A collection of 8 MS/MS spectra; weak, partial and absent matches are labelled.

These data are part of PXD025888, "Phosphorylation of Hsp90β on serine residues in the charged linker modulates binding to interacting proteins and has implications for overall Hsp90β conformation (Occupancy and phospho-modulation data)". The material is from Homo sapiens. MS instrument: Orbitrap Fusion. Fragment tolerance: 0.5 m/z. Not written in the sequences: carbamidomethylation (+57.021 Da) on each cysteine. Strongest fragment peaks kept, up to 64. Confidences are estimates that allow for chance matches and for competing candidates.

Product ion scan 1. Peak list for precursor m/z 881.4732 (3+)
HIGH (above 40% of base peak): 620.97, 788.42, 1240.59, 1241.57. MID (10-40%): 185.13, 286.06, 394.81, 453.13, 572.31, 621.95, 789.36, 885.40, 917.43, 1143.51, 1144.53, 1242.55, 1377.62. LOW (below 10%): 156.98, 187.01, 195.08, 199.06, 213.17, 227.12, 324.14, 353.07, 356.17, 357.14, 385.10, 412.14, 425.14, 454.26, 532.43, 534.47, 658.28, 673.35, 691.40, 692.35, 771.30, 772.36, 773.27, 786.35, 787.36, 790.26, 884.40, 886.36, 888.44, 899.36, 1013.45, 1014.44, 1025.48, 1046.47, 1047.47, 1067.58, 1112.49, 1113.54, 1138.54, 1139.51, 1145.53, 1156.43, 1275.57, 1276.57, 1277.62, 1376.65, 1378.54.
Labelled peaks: y3 +PAR(+10) 353.07, y6 +PLQ 691.40, y7 +P 788.42, y7++ 394.81, y8 +E 917.43, y9 +E 1046.47, y10 +P 1143.51, y10++ 572.31, y11 +P 1240.59, y11++ 620.97, b2 +LV 213.17, b8 772.36, b9 +L 885.40, b12 +LSA 1156.43, y6-H2O 673.35, y8-H2O 899.36, b2-H2O 195.08, b11-H2O 1067.58, b12-H2O 1138.54, y1 or a2 185.13, y7 M+1 789.36, b9 M+1 886.36, y9 M+1 1047.47, y10 M+1 1144.53, y11 M+1 1241.57
Sequences that fit: {"LVAGSTDQLLSAFVPPEEPPLQPAR(+10)": "99%"}
Modified residues: a heavy SILAC label on R25

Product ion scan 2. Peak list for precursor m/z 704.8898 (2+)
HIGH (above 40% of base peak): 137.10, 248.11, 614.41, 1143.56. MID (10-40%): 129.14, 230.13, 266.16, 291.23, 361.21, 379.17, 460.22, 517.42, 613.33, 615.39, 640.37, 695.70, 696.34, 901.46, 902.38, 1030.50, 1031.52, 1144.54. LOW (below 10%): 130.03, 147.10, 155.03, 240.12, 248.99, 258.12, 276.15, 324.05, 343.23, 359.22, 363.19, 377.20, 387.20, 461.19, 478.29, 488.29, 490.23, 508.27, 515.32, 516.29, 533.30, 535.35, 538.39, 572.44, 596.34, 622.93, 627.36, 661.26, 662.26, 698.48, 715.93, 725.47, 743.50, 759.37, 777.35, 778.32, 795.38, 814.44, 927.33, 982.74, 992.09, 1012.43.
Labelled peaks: y1 +K(+8) 155.03, y2 +K(+8) 291.23, y4 +PE 517.42, y5 +P 614.41, y6 +E 743.50, y7 +A 814.44, y8 +S 901.46, y9 +E 1030.50, y10 +L 1143.56, y10++ 572.44, y11++ +K(+8) 640.37, b2 +EK(+8) 266.16, b3 +L 379.17, b4 +E 508.27, b7 +SAE 795.38, y1-H2O 137.10, y5-H2O 596.34, y6-H2O 725.47, y6-H2O++ 363.19, y9-H2O 1012.43, b2-H2O 248.11, b3-H2O 361.21, b4-H2O 490.23, b7-H2O 777.35, precursor-H2O++ 695.70, y5 M+1 615.39, y8 M+1 902.38, y9 M+1 1031.52, y10 M+1 1144.54
Sequences that fit: {"EK(+8)LESAEPPEK(+8)K(+8)": "99%"}
Modified residues: a heavy SILAC label on K2, a heavy SILAC label on K11 and a heavy SILAC label on K12

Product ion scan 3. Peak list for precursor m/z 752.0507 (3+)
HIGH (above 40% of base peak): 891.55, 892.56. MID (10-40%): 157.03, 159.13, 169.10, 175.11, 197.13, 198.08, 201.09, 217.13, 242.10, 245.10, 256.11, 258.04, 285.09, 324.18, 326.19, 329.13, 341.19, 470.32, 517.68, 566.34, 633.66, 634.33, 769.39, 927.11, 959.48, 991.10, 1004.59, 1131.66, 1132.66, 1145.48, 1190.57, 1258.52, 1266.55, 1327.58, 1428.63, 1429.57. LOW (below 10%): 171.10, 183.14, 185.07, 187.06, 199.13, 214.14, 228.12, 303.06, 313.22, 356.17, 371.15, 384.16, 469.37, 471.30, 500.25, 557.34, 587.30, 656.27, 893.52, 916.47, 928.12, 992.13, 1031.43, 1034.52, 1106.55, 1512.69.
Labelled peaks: no ion series assigned
Sequences that fit: none found

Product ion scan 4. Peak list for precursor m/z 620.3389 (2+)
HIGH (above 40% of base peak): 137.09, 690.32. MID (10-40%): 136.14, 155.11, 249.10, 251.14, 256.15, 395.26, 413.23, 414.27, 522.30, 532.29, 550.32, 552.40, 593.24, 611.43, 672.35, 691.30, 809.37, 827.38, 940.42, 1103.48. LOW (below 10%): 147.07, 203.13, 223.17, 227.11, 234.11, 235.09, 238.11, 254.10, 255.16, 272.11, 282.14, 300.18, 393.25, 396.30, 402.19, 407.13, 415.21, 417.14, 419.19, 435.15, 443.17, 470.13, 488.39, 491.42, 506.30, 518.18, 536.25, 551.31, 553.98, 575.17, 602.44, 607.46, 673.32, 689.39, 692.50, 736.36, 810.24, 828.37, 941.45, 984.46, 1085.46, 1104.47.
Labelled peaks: y1 +K(+8) 155.11, y2 +T 256.15, y3 +Y 419.19, y4 +S 506.30, y5 +S 593.24, y6 +P 690.32, y7 +H 827.38, y7++ 414.27, y8 +L 940.42, y9 +Y 1103.48, y9++ 552.40, b2 +K(+8)Y 300.18, b3 +L 413.23, b4 +H 550.32, b8 984.46, y1-H2O 137.09, y2-H2O 238.11, y3-NH3 402.19, y5-H2O 575.17, y6-H2O 672.35, y7-H2O 809.37, b2-H2O 282.14, b3-H2O 395.26, b4-H2O 532.29, a2 272.11, a4 522.30, precursor-H2O++ 611.43, immonium Y 136.14, b4 M+1 551.31, y6 M+1 691.30, y7-H2O M+1 810.24, y7 M+1 828.37, y8 M+1 941.45, y9 M+1 1104.47
Sequences that fit: {"K(+8)YLHPSSYTK(+8)": "99%"}
Modified residues: a heavy SILAC label on K1 and a heavy SILAC label on K10

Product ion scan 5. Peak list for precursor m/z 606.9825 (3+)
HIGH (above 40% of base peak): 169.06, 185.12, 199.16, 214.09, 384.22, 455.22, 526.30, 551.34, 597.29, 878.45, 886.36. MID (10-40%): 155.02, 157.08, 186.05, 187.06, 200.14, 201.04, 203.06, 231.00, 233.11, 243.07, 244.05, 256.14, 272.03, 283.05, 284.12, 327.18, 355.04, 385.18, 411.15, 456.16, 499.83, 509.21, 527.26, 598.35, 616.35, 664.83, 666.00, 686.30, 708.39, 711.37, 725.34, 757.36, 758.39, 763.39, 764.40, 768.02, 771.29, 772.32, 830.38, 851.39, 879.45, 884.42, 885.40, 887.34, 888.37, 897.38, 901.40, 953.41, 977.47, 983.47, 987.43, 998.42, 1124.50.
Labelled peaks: y1 +R(+10) 185.12, y2 +A 256.14, y3 +A 327.18, y4 +G 384.22, y5 +A 455.22, y6 +A 526.30, y7 +A 597.29, y9 +GA 725.34, y11 +GD 897.38, b10 851.39, y9-NH3 708.39, b6 or y6-NH3 509.21, y4 M+1 385.18, y5 M+1 456.16, y6 M+1 527.26, y7 M+1 598.35
Sequences that fit: {"GLGPLAEAAAAGDGAAAAGAAR(+10)": "99%"}
Modified residues: a heavy SILAC label on R22

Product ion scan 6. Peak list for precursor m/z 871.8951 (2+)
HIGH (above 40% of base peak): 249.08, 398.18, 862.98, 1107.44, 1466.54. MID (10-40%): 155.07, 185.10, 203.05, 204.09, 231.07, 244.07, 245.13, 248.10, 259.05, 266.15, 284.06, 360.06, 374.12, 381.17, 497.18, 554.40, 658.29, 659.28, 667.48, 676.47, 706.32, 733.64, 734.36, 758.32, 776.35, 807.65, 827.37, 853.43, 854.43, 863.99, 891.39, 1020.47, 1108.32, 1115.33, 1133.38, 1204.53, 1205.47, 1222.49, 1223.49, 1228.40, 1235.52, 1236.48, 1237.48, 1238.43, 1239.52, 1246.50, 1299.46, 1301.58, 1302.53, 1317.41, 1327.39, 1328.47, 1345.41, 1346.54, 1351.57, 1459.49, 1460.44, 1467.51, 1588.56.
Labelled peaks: y1 +K(+8) 155.07, y2 +E 284.06, y3 +N 398.18, y4 +V 497.18, y6 +R(+10)L 776.35, y7 +D 891.39, y8 +E 1020.47, y9 +S 1107.44, y9++ 554.40, y10 +D 1222.49, y11 +E 1351.57, y11++ 676.47, y12 +D 1466.54, y12++ 733.64, y13++ +F 807.65, b9 1133.38, b10 +L 1246.50, b11 +V 1345.41, b12 +N 1459.49, b13 +E 1588.56, y3-NH3 381.17, y6-H2O 758.32, y10-H2O 1204.53, b2-H2O 259.05, b3-H2O 374.12, b9-H2O 1115.33, b10-H2O 1228.40, b11-H2O 1327.39, b11-NH3 1328.47, a2 249.08, precursor-H2O++ 862.98, y9 M+1 1108.32, y10 M+1 1223.49, b11 M+1 1346.54, y12 M+1 1467.51
Sequences that fit: {"EFDEDSEDR(+10)LVNEK(+8)": "99%"}
Modified residues: a heavy SILAC label on R9 and a heavy SILAC label on K14

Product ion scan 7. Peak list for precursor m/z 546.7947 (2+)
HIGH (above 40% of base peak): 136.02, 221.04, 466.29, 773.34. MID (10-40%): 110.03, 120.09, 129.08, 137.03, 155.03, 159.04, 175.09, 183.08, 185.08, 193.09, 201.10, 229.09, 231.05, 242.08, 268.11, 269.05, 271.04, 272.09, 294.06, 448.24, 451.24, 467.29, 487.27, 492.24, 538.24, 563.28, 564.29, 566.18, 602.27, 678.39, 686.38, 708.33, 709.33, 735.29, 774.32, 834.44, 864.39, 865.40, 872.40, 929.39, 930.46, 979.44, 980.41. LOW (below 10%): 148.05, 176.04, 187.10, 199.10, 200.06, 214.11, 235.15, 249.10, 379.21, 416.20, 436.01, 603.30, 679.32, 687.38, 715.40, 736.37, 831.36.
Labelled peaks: y1 +K(+8) 155.03, y2 +L 268.11, y4 +PT 466.29, y6 +GY 686.38, y7 +S 773.34, y8 +V 872.40, y9 +G 929.39, b2 +YG 221.04, y4-H2O 448.24, a2 193.09, a4 379.21, y4 M+1 467.29, y7 M+1 774.32, y9 M+1 930.46
Sequences that fit: {"YGVSGYPTLK(+8)": "99%"}
Modified residues: a heavy SILAC label on K10

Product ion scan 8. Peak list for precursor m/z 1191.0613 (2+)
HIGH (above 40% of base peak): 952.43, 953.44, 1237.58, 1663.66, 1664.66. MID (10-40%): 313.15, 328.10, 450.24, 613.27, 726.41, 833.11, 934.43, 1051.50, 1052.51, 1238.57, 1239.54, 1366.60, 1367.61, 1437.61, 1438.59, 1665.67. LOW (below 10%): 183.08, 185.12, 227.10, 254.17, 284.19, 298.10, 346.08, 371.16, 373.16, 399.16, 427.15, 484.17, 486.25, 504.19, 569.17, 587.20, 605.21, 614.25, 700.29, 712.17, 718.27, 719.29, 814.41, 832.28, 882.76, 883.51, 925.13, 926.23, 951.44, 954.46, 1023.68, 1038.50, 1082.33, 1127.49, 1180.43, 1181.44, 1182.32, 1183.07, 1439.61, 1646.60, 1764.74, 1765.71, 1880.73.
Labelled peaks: y1 +R(+10) 185.12, y2 +Q 313.15, y3 +H 450.24, y4 +Y 613.27, y5 +L 726.41, y7 +PE 952.43, y8 +V 1051.50, y9 +E 1180.43, y10 +G 1237.58, y11 +E 1366.60, y12 +A 1437.61, y14 +PE 1663.66, y14++ 832.28, y15 +T 1764.74, y15++ 882.76, b4 373.16, b7 +EDT 718.27, y7-H2O 934.43, b2-H2O 183.08, b3-H2O 254.17, b5-H2O 484.17, b7-H2O 700.29, b9-H2O 926.23, precursor-H2O++ 1182.32, y4 M+1 614.25, y7 M+1 953.44, y8 M+1 1052.51, y10 M+1 1238.57, y11 M+1 1367.61, y12 M+1 1438.59, y14 M+1 1664.66
Sequences that fit: {"ISATEDTPEAEGEVPELYHQR(+10)": "99%"}
Modified residues: a heavy SILAC label on R21